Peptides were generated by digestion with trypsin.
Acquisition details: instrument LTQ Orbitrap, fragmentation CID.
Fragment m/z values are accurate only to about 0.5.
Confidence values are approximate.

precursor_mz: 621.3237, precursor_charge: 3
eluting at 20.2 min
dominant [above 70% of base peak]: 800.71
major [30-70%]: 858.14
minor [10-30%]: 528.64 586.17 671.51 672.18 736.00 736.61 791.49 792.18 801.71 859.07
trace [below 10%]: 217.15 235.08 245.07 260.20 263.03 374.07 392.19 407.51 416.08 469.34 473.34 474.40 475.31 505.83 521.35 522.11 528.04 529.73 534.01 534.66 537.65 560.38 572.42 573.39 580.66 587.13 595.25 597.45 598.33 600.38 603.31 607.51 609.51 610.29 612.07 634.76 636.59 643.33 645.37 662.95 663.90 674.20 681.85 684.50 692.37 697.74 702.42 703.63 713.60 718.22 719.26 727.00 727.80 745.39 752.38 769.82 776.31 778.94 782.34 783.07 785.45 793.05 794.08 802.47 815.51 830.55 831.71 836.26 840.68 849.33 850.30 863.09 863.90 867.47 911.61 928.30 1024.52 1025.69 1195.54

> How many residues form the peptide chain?
16 residues in total.

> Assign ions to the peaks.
[(235.08, "a2"), (263.03, "b2"), (473.34, "y8^2"), (573.39, "y5"), (586.17, "y10^2"), (671.51, "y12^2"), (692.37, "b6"), (702.42, "y6"), (727.00, "y13-H2O^2"), (736.00, "y13^2"), (791.49, "y14-H2O^2"), (800.71, "y14^2"), (858.14, "y15^2")]

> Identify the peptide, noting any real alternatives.
1. FDEEGNPKDKEVTIIK - near certain, 99%

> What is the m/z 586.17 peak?
The signal at m/z 586.17 is annotated y10^2: the last 10 residues (PKDKEVTIIK), charge 2+.